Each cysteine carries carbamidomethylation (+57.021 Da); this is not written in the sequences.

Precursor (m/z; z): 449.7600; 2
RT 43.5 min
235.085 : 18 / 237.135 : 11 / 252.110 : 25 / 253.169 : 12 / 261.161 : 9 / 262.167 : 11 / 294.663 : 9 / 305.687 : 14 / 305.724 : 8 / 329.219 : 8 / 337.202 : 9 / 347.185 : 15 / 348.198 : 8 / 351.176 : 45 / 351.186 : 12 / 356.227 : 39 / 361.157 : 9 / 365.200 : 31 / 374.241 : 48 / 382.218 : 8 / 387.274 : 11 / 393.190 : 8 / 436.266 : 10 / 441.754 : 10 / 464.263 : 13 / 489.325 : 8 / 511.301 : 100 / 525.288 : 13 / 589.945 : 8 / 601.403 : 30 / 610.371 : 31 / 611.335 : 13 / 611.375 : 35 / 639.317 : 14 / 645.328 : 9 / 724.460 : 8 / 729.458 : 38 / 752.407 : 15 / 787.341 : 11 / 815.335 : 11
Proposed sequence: (fo)-FLVHNIK (confidence 75%)
Assigned peaks: y4+ 511.301, y3+ 374.241, int VHN 351.176, y3-H2O+ 356.227, y5+ 610.371, b6+ 752.407, b5+ 639.317, y5++ 305.687, int LVHN 464.263, b4+ 525.288, a5+ 611.335, a2+ 261.161

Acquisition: Peptides were generated by digestion with trypsin. The instrument in this experiment was timsTOF Pro.